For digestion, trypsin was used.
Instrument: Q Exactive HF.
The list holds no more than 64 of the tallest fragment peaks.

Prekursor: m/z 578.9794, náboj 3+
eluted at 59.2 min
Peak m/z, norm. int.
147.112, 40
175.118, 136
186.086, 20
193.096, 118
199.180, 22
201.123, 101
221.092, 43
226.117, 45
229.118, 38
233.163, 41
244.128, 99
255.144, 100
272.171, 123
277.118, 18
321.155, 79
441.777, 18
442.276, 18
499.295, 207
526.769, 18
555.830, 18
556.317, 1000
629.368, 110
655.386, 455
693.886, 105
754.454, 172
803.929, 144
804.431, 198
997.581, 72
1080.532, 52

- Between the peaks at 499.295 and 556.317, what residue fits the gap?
  Observed 57.022, residue mass 57.021, matched to glycine (G).

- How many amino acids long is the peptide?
  Residues: 17.

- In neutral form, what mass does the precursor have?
  The neutral mass is 1733.916 Da, from (m/z − 1.00728) × 3.

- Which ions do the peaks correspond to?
  - 175.118: y1
- 272.171: y2
- 442.276: y4
- 499.295: y5
- 556.317: y6
- 655.386: y7
- 754.454: y8
- 441.777: y9^2
- 997.581: y10
- 555.830: y11^2
- 629.368: y12^2
- 693.886: y13^2
- 803.929: y15^2
- 186.086: b3
- 1080.532: b10
- 255.144: y2-NH3
- 193.096: internal GY-CO
- 201.123: internal ID-CO
- 221.092: internal GY
- 229.118: internal ID
- 244.128: internal DK
- 277.118: internal EF
- 804.431: y15^2 M+1

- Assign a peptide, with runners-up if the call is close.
  GAGYEFIDKVVGGAVPR (very high, 99%)